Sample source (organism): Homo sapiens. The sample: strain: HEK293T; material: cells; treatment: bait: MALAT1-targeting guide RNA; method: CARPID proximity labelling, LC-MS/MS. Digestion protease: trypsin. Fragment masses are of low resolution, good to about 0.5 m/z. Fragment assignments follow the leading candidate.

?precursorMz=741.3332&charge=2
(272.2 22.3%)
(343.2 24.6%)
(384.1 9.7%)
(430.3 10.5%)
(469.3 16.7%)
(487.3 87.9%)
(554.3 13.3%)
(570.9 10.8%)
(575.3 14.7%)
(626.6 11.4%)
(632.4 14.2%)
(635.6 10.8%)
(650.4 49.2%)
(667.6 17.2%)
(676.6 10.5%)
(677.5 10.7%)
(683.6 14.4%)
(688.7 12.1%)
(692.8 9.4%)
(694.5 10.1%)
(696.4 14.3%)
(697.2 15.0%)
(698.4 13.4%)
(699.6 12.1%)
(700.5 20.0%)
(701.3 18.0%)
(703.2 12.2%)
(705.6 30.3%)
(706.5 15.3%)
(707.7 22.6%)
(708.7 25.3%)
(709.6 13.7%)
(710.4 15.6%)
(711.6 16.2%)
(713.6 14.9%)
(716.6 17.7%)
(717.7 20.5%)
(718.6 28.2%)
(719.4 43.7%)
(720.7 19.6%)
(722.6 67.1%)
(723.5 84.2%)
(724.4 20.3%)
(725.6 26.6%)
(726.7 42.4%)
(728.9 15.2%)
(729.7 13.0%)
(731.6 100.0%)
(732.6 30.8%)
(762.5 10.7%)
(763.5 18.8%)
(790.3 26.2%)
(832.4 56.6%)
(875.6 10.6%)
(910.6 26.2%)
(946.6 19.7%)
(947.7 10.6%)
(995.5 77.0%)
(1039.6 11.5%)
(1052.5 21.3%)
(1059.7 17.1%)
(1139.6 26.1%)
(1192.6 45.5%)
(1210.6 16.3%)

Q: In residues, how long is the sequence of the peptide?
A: A total of 13 residues.

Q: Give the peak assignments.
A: 272.2 y2+ +PR, 343.2 y3+ +A, 430.3 y4+ +S, 487.3 y5+ +G, 650.4 y6+ +Y, 763.5 y7+ +L, 910.6 y8+ +M[+15.9949], 1039.6 y9+ +E, 570.9 y10++ +T, 719.4 b6+, 832.4 b7+ +L, 995.5 b8+ +Y, 1052.5 b9+ +G, 1139.6 b10+ +S, 1210.6 b11+ +A, 469.3 y5-H2O+, 632.4 y6-H2O+, 554.3 b5-H2O+, 1192.6 b11-H2O+

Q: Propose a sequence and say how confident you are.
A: [-17.0265]-QTETEM[+15.9949]LYGSAPR [99%]

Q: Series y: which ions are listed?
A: y2, y3, y4, y5, y6, y7, y8, y9 and y10.

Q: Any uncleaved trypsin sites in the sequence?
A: Count: 0.